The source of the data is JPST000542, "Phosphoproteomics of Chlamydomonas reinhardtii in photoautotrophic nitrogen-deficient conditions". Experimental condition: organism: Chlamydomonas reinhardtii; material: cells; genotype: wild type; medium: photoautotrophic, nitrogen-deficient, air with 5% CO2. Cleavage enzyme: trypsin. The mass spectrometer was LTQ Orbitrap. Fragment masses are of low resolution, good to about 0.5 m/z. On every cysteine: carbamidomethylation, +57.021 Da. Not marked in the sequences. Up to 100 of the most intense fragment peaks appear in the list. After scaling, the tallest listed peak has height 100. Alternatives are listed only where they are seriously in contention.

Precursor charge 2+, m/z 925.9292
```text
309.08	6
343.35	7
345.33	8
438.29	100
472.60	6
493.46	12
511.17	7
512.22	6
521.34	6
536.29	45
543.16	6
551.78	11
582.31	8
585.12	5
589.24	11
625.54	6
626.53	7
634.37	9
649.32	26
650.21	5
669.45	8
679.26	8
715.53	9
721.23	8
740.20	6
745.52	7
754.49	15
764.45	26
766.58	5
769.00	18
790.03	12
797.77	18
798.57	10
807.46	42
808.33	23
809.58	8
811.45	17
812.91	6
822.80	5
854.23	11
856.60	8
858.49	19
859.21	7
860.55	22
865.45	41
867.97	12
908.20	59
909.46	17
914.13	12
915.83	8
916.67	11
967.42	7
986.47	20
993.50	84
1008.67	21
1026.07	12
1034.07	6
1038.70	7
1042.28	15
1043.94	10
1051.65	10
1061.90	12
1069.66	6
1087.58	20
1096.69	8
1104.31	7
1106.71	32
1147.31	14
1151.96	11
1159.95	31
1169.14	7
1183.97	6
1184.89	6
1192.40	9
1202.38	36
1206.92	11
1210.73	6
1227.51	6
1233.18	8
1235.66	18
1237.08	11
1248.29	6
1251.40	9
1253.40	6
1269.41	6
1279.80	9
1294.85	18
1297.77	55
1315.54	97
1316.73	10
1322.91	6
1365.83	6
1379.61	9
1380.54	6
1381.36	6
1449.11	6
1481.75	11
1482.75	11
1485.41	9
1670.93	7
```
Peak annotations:
- y4-H3PO4+, 438.29
- b14+, 1315.54
- y9+, 993.50
- b14-H2O+, 1297.77
- y4+, 536.29
- y7+, 865.45
- y10+, 1106.71
- y5+, 649.32
- y6+, 764.45
- y17-H2O++, 860.55
- y10-H3PO4+, 1008.67
- b12+, 1087.58
- b11+, 986.47
- b9+, 858.49
- y11+, 1235.66
- b16-H3PO4+, 1481.75
- b16-H3PO4+ M+1, 1482.75
- b14+ M+1, 1316.73
- y13+, 1379.61
- b8+, 745.52
- b6-H2O+, 511.17
- b12-H2O+, 1069.66
- y13+ M+1, 1380.54
- y5+ M+1, 650.21
Call: LAAESGSELGATDLPS(ph)PR
Confidence: 99%
Modifications: phosphorylation on S16
Elemental formula: C74H124N21O32P
Explained intensity: 46%
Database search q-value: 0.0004
Order not fixed by the main ion series: L1-S5, G6-S7, G10-A11, P15-R18